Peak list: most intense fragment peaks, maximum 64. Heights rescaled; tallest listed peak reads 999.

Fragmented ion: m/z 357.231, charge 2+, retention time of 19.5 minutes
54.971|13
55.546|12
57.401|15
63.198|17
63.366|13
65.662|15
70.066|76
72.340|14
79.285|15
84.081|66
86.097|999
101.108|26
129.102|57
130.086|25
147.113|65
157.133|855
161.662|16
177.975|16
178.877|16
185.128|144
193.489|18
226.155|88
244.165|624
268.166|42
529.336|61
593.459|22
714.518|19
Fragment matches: Imm-P (70.066), Imm-K-NH3 (84.081), Imm-L/I (86.097), Imm-K (101.108), y1-H2O (129.102), y1-NH3 (130.086), y1 (147.113), a2 (157.133), b2 (185.128), y2-H2O (226.155), y2 (244.165), y5 (529.336)
Matches:
1) AIATLPK, very likely
Mods: none | Formula: C33H60N8O9 | Explained intensity: 92% | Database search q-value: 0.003 | Source protein: Endocuticle structural glycoprotein SgAbd-2-like isoform X1 (LOC103512170, A0A1S4EFG5)

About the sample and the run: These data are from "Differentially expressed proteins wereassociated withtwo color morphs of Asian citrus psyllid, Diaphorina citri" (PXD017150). Sample source (organism): Diaphorina citri. Digestion: trypsin. The instrument in this experiment was Q Exactive.